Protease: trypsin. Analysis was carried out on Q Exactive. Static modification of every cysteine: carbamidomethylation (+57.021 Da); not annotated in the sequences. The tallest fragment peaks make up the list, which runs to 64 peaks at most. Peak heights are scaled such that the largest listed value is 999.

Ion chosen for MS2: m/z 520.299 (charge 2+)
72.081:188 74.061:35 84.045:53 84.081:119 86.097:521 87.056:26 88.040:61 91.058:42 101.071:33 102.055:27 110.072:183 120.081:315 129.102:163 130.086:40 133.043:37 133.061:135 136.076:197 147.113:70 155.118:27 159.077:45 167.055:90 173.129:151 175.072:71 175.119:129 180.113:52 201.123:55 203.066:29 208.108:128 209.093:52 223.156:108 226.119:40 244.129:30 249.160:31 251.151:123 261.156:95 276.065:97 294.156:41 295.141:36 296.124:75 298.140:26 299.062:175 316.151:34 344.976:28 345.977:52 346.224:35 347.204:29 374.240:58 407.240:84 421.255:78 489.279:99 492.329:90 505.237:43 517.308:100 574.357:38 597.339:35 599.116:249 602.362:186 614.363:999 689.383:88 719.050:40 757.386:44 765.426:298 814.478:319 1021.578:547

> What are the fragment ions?
imm T	74.061
imm Q-NH3	84.045
imm L/I	86.097
a1	101.071
y1	175.119
b2-H2O	208.108
b2-NH3	209.093
b2	226.119
b3-H2O	295.141
b3-NH3	296.124
y3	347.204
y5	517.308
y6-NH3	597.339
y6	614.363
y8	814.478

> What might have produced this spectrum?
- QPSLPGLATR (99%)

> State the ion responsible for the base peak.
The peak at m/z 614.363 is the ion y6, which here means the last 6 residues (PGLATR), charge 1+.

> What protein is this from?
Cell division protein FtsZ (ftsZ, A0A0B7GQU0, Treponema phagedenis), residues 366 to 375.

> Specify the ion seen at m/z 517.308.
The peak at m/z 517.308 is y5: the last 5 residues (GLATR), charge 1+.

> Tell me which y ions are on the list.
y1, y3, y5, y6 and y8.